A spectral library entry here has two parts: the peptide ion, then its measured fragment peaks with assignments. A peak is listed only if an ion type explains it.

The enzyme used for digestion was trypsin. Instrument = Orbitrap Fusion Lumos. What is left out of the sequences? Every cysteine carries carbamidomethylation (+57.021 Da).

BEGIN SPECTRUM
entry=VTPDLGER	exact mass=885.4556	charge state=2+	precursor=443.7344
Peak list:
(173.128) 29 a2
(175.119) 8 y1
(183.112) 2 b2-H2O
(185.092) 6 int PD-CO
(201.123) 18 b2
(213.086) 12 int PD
(229.117) 4 int DL
(334.671) 1 y6-H2O++
(361.182) 10 y3
(394.200) 1 y7++
(457.242) 2 y4-NH3
(474.266) 50 y4
(571.284) 1 y5-H2O
(589.293) 37 y5
(669.316) 2 y6-NH3
(686.345) 100 y6
(787.394) 2 y7
END SPECTRUM
Match probability: 0.99